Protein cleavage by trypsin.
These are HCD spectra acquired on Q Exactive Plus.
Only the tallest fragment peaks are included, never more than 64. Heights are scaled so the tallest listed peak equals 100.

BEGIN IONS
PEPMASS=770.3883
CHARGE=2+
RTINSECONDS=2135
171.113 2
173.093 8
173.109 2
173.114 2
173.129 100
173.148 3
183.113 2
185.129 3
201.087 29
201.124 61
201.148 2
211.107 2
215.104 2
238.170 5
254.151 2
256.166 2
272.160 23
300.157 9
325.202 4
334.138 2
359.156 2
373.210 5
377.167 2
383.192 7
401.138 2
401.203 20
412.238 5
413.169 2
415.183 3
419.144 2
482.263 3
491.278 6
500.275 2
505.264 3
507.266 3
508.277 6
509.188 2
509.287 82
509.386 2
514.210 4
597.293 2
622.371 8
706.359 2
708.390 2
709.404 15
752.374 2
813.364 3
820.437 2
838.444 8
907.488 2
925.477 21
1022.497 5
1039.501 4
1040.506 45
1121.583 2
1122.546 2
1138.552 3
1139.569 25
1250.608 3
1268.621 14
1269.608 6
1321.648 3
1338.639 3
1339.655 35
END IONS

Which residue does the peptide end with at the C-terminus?
Lysine, i.e. K.

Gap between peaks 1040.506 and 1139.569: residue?
The gap is 99.063, which matches valine (V), residue mass 99.068.

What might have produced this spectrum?
TVAEVDSESLPSSSK(+4)
Confidence in the match: confident, 99%

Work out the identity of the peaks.
173.13,a2
509.29,y5
201.12,b2
1040.51,y10
1339.66,y13
201.09,int(AE)
1139.57,y11
272.16,b3
925.48,y9
401.20,b4
709.40,y7
1268.62,y12
300.16,int(VAE)
622.37,y6
173.09,int(AE-CO)
838.44,y8
383.19,b4-H2O
491.28,y5-H2O
238.17,y2
1022.50,y10-H2O
373.21,a4
412.24,y4
325.20,y3
415.18,int(AEVD)
1250.61,y12-H2O
482.26,b5-H2O
813.36,b8-H2O
1321.65,y13-H2O
254.15,b3-H2O
359.16,int(PSSS)
215.10,int(VD)
597.29,b6-H2O
171.11,int(VA)
500.28,b5
820.44,y8-H2O
183.11,b2-H2O
1122.55,y11-NH3
419.14,int(DSES)

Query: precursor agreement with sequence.
Calculation gives m/z 770.3880, hence an error of +0.4 ppm.

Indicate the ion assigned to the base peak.
m/z 173.129: a2, the first 2 residues (TV), charge 1+, minus CO.

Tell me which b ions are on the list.
b2, b3, b4 and b5.